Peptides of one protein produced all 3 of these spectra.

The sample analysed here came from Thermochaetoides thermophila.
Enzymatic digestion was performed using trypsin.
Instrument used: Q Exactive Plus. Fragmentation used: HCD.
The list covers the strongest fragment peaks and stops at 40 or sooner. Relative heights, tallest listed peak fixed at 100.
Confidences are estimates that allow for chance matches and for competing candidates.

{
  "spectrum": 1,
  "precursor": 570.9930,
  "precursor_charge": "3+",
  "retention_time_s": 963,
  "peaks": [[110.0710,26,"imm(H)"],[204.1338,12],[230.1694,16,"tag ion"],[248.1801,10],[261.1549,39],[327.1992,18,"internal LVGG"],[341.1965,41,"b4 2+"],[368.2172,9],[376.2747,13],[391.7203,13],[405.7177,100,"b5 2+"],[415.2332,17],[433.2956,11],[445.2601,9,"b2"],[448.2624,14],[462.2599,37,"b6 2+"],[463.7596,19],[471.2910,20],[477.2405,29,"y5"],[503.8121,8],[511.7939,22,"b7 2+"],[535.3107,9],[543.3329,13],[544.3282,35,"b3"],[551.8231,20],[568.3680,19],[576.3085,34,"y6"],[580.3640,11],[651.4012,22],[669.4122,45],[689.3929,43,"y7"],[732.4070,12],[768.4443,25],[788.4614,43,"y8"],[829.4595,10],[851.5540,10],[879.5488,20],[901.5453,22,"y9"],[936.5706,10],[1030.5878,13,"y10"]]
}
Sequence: (tmt)-SQVHEIVLVGGSTR 99%

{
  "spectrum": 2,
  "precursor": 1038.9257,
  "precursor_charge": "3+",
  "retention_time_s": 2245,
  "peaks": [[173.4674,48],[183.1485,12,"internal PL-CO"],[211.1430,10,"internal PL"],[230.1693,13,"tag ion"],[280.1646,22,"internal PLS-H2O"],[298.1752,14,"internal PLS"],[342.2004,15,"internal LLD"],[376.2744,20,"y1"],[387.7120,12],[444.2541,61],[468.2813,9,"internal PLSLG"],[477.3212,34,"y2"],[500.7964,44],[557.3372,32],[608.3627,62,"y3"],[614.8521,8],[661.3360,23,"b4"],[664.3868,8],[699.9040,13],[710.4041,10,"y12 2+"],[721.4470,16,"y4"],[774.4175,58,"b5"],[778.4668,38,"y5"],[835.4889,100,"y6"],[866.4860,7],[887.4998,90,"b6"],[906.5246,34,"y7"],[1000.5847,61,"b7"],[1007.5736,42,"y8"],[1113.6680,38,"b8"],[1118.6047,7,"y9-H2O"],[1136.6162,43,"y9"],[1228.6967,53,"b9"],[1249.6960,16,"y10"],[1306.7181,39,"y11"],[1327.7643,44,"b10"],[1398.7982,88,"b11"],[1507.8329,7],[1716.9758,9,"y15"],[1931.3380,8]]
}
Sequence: (tmt)-STNEILLLDVAPLSLGIETAGGIMTK(tmt) 99%

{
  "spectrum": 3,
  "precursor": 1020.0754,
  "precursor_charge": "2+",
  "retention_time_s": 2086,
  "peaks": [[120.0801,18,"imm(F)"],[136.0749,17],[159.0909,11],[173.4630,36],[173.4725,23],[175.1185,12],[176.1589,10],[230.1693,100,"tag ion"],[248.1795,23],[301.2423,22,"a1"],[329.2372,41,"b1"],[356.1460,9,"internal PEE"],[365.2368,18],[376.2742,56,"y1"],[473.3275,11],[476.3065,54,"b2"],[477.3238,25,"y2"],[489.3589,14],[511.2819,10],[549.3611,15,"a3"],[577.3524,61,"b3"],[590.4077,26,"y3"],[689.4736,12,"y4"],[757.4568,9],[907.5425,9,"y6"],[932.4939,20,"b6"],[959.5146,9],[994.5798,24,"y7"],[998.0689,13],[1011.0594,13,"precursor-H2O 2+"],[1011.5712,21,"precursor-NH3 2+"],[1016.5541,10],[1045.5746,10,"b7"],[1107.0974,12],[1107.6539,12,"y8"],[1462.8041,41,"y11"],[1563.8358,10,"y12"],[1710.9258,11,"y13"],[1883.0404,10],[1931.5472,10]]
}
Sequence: (tmt)-VFTPEEISSMVLTK(tmt) 99%

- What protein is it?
  Heat shock protein 70-like protein (CTHT_0007430, G0RYP6, Chaetomium thermophilum).

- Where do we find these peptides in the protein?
  VFTPEEISSMVLTK (111-124), SQVHEIVLVGGSTR (327-340), STNEILLLDVAPLSLGIETAGGIMTK (386-411).

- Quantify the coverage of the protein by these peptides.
  The covered part amounts to 54 of 649 residues (8%).